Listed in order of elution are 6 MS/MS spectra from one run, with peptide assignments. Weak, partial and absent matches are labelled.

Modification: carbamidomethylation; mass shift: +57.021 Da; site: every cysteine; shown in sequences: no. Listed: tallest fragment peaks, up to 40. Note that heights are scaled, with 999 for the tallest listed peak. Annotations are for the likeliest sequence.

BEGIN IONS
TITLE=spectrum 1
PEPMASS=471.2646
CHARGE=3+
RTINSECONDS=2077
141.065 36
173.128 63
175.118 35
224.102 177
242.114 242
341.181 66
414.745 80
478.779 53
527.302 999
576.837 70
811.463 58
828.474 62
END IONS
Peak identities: 175.118 y1 +R, 828.474 y7, 414.745 y7++, 478.779 y8++ +Q, 527.302 y9++ +P, 576.837 y10++ +V, 811.463 y7-NH3, 141.065 b2-H2O, 242.114 b3-H2O, 341.181 b4-H2O
What it could be:
1. GTTVPQGPFVRPR, probability 90%
Chemical formula: C63H102N20O17 | Order not fixed by the main ion series: G1-T3, G7-P12

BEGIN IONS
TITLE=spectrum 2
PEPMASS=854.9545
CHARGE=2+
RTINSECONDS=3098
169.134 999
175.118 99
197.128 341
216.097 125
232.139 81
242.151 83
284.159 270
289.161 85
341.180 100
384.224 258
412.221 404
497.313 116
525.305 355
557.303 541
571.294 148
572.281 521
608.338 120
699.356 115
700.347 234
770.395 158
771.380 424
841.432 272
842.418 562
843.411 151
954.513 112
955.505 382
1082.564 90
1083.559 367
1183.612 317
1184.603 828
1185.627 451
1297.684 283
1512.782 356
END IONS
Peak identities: 175.118 y1 +R, 289.161 y2 +N, 572.281 y5 +GPQ[Deamidated], 700.347 y6 +Q, 771.380 y7 +A, 842.418 y8 +A, 955.505 y9 +L, 1083.559 y10 +Q, 1184.603 y11 +T, 1297.684 y12 +L, 1512.782 y15 +SGA, 197.128 b2 +PV, 284.159 b3 +S, 341.180 b4 +G, 412.221 b5 +A, 525.305 b6 +L, 608.338 b7-H2O, 169.134 a2, 384.224 a5, 497.313 a6, 216.097 internal SGA, 242.151 internal QL
What it could be:
1. PVSGALTQLAAQGPQ[Deamidated]NR, probability 55%
2. PVSGALTQLAAQ[Deamidated]GPQNR, probability 35%
3. PVSGALTQLAAQGPQN[Deamidated]R, probability 5%
The doubt is over which residue is modified.

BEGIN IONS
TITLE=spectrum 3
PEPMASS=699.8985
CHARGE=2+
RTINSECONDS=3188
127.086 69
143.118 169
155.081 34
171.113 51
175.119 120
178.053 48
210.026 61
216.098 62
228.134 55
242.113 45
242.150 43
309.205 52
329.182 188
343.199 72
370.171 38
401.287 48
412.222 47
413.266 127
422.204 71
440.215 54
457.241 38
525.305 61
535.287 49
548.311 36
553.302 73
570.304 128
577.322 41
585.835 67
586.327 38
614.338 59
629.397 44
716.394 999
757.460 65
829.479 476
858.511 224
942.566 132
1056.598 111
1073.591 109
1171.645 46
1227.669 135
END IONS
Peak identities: 175.119 y1 +R, 401.287 y3 +LI, 629.397 y5 +LD, 757.460 y6 +Q, 858.511 y7 +T, 1073.591 y9 +SQ, 585.835 y10++ +P, 1227.669 y11 +G, 614.338 y11++, 171.113 b2 +AV, 228.134 b3 +G, 412.222 b5 +PS, 577.322 y10-NH3++, 143.118 a2, 242.113 internal GPS, 343.199 internal TQL, 370.171 internal GPSQ
What it could be:
1. AVGPSQTQLDLIR picked at isotope +1, probability 90%
Chemical formula: C60H104N18O20 | Order not fixed by the main ion series: A1-V2, L9-D10

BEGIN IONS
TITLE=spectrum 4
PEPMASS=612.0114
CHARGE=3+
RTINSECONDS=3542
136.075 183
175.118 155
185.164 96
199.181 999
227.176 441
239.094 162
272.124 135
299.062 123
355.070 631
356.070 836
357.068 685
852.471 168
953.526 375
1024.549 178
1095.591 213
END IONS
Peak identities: 175.118 y1 +R, 852.471 y8, 953.526 y9 +T, 1024.549 y10 +A, 1095.591 y11 +A, 227.176 b2 +II, 199.181 a2, 272.124 internal VDG
What it could be:
1. IIVDGLQAATAGHGLIER, probability 90%
Chemical formula: C80H136N24O25 | Order not fixed by the main ion series: V3-Q7, A11-E17

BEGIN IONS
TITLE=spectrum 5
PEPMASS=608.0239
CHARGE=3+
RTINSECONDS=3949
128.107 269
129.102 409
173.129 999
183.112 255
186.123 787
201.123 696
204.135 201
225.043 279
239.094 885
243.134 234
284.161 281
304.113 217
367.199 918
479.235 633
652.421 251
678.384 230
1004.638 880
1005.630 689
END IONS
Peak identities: 652.421 y6, 1004.638 y10, 201.123 b2 +VT, 129.102 y1-H2O, 183.112 b2-H2O, 284.161 b3-H2O, 173.129 a2, 304.113 internal SSE
What it could be:
1. VTTVSSELPLAAVGLHVK picked at isotope +1, probability 60%

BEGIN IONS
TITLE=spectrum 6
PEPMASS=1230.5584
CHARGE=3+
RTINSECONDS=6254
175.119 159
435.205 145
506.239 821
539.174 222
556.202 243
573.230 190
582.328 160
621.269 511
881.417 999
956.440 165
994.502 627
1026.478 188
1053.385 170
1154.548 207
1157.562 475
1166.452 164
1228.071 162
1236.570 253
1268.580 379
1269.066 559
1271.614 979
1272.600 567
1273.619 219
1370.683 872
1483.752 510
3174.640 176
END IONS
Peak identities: 175.119 y1 +R, 435.205 y3 +ME, 506.239 y4 +A, 621.269 y5 +D, 881.417 y7 +FL, 1370.683 y11, 1483.752 y12 +L, 573.230 b6, 1026.478 b11, 1154.548 b12 +Q, 556.202 b6-NH3, 582.328 internal PATLAQ
What it could be:
1. SGEANNPATLAQP[Oxidation]GDMCEMTLLLNYVFLDAMER picked at isotope +2, probability 55%
2. SGEANNPATLAQPGDMCEM[Oxidation]TLLLNYVFLDAMER picked at isotope +2, probability 20%
3. SGEANNPATLAQPGDM[Oxidation]CEMTLLLNYVFLDAMER picked at isotope +2, probability 15%
The doubt is over which residue is modified.

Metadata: The proteins packaged in purified particles of medusavirus, a large DNA virus from hot spring water that infects Acanthamoeba, were identified. A single shotgun proteomics run of the purified virions was acquired. Virions purified by sucrose gradient, lysed in 0.5% SDS at 65°C, TCA precipitated, reduced with DTT, alkylated with iodoacetamide, trypsin digested; nanoLC-MS/MS on EASY-nLC 1200 with Q Exactive Plus, Mascot search. Recorded for this sample: organism: Medusavirus; material: purified virus particles; extract: whole virion proteins, tryptic digest; genome: AP018495. Proteins were subjected to digestion with trypsin. Acquired on Q Exactive Plus.